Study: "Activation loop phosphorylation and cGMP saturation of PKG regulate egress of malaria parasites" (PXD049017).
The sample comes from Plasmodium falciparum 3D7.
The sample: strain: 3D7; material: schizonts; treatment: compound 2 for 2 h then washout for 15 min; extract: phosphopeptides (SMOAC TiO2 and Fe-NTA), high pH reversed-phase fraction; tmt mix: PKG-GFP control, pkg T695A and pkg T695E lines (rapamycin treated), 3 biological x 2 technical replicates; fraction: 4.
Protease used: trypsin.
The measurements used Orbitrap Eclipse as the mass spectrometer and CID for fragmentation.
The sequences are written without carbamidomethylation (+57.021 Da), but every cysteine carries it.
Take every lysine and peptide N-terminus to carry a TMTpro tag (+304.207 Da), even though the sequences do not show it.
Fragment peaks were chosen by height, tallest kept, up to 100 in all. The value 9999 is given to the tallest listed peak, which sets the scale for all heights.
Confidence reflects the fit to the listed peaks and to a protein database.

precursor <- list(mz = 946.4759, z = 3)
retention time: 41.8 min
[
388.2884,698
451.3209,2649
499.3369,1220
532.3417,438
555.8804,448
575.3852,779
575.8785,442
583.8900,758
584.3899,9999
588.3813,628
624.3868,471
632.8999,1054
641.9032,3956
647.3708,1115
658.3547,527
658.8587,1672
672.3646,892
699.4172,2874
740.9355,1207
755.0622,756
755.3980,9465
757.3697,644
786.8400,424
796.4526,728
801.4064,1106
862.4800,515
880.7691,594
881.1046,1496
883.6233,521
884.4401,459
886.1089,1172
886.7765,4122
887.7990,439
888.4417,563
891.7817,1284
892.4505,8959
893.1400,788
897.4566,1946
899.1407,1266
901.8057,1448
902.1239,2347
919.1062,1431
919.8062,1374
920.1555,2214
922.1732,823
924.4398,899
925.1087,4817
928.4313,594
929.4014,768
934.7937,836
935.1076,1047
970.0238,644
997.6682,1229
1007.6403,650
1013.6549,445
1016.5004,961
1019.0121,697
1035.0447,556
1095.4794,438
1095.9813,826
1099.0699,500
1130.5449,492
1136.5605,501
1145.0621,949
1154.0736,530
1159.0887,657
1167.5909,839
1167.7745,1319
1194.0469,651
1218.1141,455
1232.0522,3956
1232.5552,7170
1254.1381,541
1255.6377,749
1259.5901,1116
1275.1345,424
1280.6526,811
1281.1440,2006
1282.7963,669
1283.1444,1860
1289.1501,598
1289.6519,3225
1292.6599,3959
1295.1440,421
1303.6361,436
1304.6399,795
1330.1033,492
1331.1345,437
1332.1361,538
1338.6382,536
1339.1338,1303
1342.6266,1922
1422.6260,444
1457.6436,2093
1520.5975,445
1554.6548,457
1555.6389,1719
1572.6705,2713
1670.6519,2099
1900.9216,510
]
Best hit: THEETNNET(ph)DDGINKK [almost certain]
Modified residues: phosphorylation on T9; Chemical formula: C97[13C]21H193N26[15N]6O45P; Monoisotopic mass: 2836.4062 Da; Precursor mass error: -0.1 ppm; Explained intensity: 33%; Order taken from the database: T1-E3, T5-N6
Peak labels:
451.3209: y1
499.3369: y3^2
555.8804: y4^2
575.8785: y5-NH3^2
584.3899: y5^2
632.8999: y6-H2O^2
641.9032: y6^2
672.3646: b3
699.4172: y7^2
740.9355: y8-H3PO4^2
786.8400: b11-H3PO4^2
801.4064: b4
862.4800: y10-H3PO4^2
883.6233: y2
884.4401: b5-H2O
970.0238: y12-H3PO4^2
997.6682: y3
1016.5004: b6
1019.0121: y12^2
1099.0699: y14-H3PO4^2
1130.5449: b7
1145.0621: b15-H3PO4^2
1167.5909: y15-H3PO4^2
1167.7745: y5
1194.0469: b15^2
1259.5901: b8
1282.7963: y6
1342.6266: b9-H3PO4
1457.6436: b10-H3PO4
1555.6389: b10
1572.6705: b11-H3PO4
1670.6519: b11